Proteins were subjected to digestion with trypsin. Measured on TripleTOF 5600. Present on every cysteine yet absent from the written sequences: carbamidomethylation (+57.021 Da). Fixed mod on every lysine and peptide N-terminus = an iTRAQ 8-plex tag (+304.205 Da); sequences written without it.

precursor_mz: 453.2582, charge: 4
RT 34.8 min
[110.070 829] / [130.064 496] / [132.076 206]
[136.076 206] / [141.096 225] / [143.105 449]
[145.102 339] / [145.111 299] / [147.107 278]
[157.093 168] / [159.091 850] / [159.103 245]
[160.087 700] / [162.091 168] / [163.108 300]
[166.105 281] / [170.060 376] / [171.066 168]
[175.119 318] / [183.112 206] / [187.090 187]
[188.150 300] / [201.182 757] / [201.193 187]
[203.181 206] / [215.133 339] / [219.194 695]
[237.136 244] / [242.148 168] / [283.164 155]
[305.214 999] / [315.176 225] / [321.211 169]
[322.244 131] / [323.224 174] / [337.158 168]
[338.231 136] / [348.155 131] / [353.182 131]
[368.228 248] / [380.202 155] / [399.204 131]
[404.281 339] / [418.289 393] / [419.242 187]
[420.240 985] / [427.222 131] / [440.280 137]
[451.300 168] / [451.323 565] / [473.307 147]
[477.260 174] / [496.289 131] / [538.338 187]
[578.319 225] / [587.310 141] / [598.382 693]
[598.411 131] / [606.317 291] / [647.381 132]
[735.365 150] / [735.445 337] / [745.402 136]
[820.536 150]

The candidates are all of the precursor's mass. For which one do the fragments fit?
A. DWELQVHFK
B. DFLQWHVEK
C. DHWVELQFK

The peptide is DWELQVHFK (A). Matched b and y ions stand at 8 for A, 2 for B and 3 for C.

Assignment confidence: 99%
Peak assignments: 305.214 is whole tag, 420.240 is b1, 159.091 is W immonium, 110.070 is H immonium, 598.382 is y2, 451.323 is y1, 735.445 is y3, 606.317 is b2, 368.228 is y3^2+, 578.319 is a2, 538.338 is y6^2+, 735.365 is b3